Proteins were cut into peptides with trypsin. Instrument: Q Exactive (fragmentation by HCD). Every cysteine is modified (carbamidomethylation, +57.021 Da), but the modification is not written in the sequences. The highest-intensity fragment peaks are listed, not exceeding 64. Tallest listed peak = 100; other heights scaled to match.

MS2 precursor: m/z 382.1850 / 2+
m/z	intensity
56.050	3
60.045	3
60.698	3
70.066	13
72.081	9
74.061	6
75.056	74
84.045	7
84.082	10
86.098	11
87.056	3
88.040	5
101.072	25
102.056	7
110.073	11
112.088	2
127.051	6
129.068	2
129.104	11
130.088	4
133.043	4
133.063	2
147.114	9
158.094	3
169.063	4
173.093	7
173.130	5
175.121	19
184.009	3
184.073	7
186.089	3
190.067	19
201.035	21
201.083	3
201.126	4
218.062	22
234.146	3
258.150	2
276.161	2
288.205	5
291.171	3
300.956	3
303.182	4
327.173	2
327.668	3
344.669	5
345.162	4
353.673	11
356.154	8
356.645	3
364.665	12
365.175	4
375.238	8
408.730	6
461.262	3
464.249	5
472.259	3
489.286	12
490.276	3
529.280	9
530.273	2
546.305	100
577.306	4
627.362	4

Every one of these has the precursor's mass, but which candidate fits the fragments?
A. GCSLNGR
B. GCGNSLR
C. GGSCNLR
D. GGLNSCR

Final answer: B, GCGNSLR. Matches among the b and y ions: 4 for A, 7 for B, 3 for C and 2 for D.

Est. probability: 99%
Ion assignments: [(175.121, "y1"), (288.205, "y2"), (375.238, "y3"), (489.286, "y4"), (546.305, "y5"), (353.673, "y6++"), (218.062, "b2"), (158.094, "y1-NH3"), (472.259, "y4-NH3"), (529.280, "y5-NH3"), (344.669, "y6-H2O++"), (345.162, "y6-NH3++"), (190.067, "a2"), (60.045, "immonium S"), (86.098, "immonium L/I"), (87.056, "immonium N"), (112.088, "immonium R-NH3"), (133.043, "immonium C(cam)")]